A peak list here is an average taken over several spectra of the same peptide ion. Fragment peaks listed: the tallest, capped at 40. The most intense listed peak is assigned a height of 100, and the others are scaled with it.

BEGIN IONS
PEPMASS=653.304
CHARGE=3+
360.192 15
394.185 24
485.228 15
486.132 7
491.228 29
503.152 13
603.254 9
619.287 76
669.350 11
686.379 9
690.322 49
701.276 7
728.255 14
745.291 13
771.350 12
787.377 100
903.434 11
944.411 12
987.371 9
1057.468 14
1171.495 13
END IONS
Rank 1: AINGALEC[Carbamidomethyl]GGNNPAQMNAR
Est. probability: 90%
Molecular formula: C77H128N28O28S2
Calculated monoisotopic mass: 1956.8894 Da
Intensity explained: 73%
Backbone bonds with an ion: 7 of 18
From protein: Endochitinase B (CHIB, P29023)
Residues: 242-260
Organism: Zea mays
Order not shown by the fragments: A1-E7, C8-N11, N17-R19
Labelled peaks: 360.192 -> y3+, 491.228 -> y4+, 619.287 -> y5+, 690.322 -> y6+, 787.377 -> y7+, 394.185 -> y7++, 669.350 -> b7+, 1057.468 -> b11+, 1171.495 -> b12+, 701.276 -> y13-NH3++

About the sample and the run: The analysed material came from Zea mays. The experiment used CID for fragmentation.